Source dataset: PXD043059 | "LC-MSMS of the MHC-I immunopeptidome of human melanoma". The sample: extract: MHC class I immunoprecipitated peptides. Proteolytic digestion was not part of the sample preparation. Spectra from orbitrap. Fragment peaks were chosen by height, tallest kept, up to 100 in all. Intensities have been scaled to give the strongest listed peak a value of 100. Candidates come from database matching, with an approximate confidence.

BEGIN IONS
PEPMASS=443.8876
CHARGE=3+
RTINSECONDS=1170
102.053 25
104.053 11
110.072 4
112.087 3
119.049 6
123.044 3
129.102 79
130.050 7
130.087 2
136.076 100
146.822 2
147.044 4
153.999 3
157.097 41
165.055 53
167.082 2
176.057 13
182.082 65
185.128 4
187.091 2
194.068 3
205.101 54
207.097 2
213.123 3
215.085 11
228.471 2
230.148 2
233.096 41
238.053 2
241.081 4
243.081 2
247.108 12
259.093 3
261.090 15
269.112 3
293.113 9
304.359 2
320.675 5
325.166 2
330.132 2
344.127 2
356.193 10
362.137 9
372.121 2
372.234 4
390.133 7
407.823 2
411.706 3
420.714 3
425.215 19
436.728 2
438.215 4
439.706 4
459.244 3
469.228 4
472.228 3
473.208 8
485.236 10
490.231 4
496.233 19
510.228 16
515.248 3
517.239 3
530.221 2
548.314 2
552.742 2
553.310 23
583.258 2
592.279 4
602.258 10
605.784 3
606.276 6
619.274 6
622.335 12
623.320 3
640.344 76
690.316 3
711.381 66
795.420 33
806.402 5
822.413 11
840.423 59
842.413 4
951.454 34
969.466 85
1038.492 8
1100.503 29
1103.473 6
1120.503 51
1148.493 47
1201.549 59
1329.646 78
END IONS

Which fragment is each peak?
{"immonium Y": 136.076, "y8": 969.466, "precursor": 1329.646, "y5": 640.344, "y6": 711.381, "y1": 182.082, "y7": 840.423, "y10": 1201.549, "internal TM-28": 205.101, "internal TM": 233.096, "y8-18": 951.454, "y9": 1100.503, "y4": 553.310, "y3": 425.215, "internal ME": 261.090, "y5-18": 622.335, "immonium M": 104.053, "y7-18": 822.413, "internal TM-18": 215.085, "y6^2": 356.193, "y8^2": 485.236, "b5-17": 602.258, "internal TME": 362.137, "b4-17": 473.208, "internal MEE": 390.133, "b5": 619.274, "y5^2": 320.675, "precursor-17^3": 438.215, "internal SKR": 372.234, "b4": 490.231, "y10-18^2": 592.279, "internal EE-18": 241.081, "y7^2": 420.714, "b2-17": 213.123, "b4-18": 472.228, "internal EE": 259.093, "y2": 269.112, "y5-17": 623.320, "b6": 690.316, "immonium R-17": 112.087, "y7-18^2": 411.706, "internal ME-18": 243.081, "internal TME-18": 344.127, "internal MEE-18": 372.121, "b2": 230.148, "internal EEA": 330.132}

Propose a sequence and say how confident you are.
KTMEEASKRSY
Probability: 0.99

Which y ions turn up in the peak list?
y1, y2, y3, y4, y5, y6, y7, y8, y9 and y10.

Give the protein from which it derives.
Glycylpeptide N-tetradecanoyltransferase 1 (NMT1, P30419), residues 107 to 117.